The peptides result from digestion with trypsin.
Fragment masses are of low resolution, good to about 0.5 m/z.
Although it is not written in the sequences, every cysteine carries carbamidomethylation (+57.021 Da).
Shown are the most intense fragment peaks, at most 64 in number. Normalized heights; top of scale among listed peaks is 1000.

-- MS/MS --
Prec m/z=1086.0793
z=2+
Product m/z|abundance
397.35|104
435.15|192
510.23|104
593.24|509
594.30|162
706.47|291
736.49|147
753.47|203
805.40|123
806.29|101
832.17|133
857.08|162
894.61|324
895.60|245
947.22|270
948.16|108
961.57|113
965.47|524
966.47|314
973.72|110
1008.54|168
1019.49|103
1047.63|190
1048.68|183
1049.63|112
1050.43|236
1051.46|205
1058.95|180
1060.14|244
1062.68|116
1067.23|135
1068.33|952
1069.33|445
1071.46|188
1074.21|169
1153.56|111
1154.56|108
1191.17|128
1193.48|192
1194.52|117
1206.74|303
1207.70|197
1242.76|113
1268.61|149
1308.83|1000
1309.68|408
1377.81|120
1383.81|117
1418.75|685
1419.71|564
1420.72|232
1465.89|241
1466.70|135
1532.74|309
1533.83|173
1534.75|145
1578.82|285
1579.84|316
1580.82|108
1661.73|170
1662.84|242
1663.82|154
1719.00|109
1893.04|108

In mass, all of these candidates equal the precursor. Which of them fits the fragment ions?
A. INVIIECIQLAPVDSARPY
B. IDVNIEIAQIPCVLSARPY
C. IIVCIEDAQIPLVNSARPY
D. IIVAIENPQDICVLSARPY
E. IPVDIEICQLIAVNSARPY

Final answer: D, IIVAIENPQDICVLSARPY.

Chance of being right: 0.99
Ion assignments:
- b4+, 397.35
- y3+, 435.15
- b5+, 510.23
- y5+, 593.24
- y5+ iso1, 594.30
- y6+, 706.47
- b7-NH3+, 736.49
- b7+, 753.47
- y7+, 805.40
- b17++, 947.22
- b9-NH3+, 961.57
- y8+, 965.47
- y8+ iso1, 966.47
- y10+, 1193.48
- y10+ iso1, 1194.52
- b11+, 1206.74
- b11+ iso1, 1207.70
- y12+, 1418.75
- y12+ iso1, 1419.71
- b13+, 1465.89
- b13+ iso1, 1466.70
- y13+, 1532.74
- y13+ iso1, 1533.83
- b14+, 1578.82
- b14+ iso1, 1579.84
- y14+, 1661.73
- b16-H2O+, 1719.00
- b17+, 1893.04